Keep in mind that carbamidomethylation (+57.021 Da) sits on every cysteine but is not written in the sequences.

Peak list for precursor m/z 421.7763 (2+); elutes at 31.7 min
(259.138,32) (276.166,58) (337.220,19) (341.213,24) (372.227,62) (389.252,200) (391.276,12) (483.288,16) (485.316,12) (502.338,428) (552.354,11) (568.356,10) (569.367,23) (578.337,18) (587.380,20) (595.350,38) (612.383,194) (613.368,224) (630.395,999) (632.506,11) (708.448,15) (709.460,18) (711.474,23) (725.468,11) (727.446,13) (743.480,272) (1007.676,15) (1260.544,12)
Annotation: 259.138: y2-NH3; 276.166: y2; 372.227: y3-NH3; 389.252: y3; 485.316: y4-NH3; 502.338: y4; 612.383: y5-H2O; 613.368: y5-NH3; 630.395: y5; 725.468: y6-H2O; 743.480: y6
Putative IDs: {"VLQILTR": "99%"}
Elemental formula: C38H71N11O10; Theoretical neutral mass: 841.5385 Da; Intensity explained: 89%; Bonds covered: 5 of 6; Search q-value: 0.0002; Protein match: Chaperone protein ClpB (clpB, A0A1J7CHJ3); Location: 188-194; Neutral mass: 841.538 Da; Residues whose order the peaks leave open: T6-R7

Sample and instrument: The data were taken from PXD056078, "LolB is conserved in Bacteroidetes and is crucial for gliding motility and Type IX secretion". Organism(s): Flavobacterium johnsoniae. Membranes pelleted by ultracentrifugation, inner membrane solubilized with N-lauroylsarcosine; FASP trypsin digestion; nanoElute2 60 min gradient, C18 25 cm column; timsTOF Pro PASEF; PEAKS label-free quantification. Cleaved with trypsin. These spectra were measured on timsTOF Pro.